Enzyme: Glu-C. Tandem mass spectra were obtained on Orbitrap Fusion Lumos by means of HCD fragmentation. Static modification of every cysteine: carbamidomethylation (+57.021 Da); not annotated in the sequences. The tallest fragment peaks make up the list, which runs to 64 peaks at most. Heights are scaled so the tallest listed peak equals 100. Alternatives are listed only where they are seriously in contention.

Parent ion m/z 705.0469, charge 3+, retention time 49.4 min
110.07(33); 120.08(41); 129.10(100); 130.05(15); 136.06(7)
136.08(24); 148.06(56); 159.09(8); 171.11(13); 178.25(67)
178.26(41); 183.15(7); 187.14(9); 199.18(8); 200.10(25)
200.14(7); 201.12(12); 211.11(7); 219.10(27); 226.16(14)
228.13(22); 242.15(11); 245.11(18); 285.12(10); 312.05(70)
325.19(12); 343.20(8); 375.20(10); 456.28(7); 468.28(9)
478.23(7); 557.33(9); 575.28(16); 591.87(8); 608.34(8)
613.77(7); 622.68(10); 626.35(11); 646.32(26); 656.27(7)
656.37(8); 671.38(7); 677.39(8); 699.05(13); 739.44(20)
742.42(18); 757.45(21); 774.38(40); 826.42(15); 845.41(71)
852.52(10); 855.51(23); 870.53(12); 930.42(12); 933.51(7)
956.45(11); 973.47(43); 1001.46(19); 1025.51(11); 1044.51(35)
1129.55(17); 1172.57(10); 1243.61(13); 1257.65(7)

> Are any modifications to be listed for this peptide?
No modification to report.

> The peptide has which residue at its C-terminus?
Glutamate (E).

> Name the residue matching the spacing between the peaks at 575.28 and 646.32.
The distance between the peaks is 71.04, which fits the residue mass of alanine (A), 71.04.

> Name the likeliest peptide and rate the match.
LGATLTSLLAQAQAQARAEAE
Confidence: 99%

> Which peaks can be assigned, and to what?
130.05: y1-H2O, 148.06: y1, 171.11: b2, 200.10: int AQ, 201.12: int SL, 219.10: y2, 242.15: b3, 325.19: b4-H2O, 343.20: b4, 456.28: b5, 478.23: y9-H2O++, 557.33: b6, 575.28: y5, 626.35: b7-H2O, 646.32: y6, 699.05: p-H2O+++, 739.44: b8-H2O, 757.45: b8, 774.38: y7, 845.41: y8, 852.52: b9-H2O, 870.53: b9, 956.45: y9-NH3, 973.47: y9, 1044.51: y10, 1172.57: y11, 1243.61: y12

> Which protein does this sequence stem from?
Epiplakin (EPPK1, P58107), residues 2485 to 2505.

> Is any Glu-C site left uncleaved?
n = 1; after E19.